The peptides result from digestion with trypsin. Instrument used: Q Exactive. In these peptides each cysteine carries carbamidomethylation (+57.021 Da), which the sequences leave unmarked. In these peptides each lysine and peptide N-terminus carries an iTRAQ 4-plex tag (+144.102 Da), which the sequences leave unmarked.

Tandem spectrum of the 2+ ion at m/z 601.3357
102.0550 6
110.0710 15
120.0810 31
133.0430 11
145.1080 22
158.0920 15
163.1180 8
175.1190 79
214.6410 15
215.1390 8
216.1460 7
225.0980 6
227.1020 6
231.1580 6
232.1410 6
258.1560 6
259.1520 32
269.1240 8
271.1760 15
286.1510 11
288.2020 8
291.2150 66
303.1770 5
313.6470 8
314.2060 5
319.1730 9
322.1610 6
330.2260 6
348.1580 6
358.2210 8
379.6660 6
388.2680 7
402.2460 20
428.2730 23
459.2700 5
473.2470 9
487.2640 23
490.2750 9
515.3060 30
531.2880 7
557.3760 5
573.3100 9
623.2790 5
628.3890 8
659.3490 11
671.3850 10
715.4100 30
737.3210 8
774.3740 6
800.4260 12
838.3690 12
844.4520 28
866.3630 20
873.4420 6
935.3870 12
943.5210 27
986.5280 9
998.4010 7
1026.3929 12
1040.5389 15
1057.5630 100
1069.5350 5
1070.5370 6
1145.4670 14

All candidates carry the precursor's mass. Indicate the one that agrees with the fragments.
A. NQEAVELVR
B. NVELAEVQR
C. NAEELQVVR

Candidate B. Totals of matched b and y ions: 3 for A, 12 for B and 3 for C.

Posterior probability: 0.99
Assigned peaks:
102.0550  imm. E
145.1080  whole tag
158.0920  y1-NH3
175.1190  y1
231.1580  a1
259.1520  b1
286.1510  y2-NH3
303.1770  y2
330.2260  a2
358.2210  b2
402.2460  y3
459.2700  a3
487.2640  b3
531.2880  y4
671.3850  b5
715.4100  y6
800.4260  b6
844.4520  y7
943.5210  y8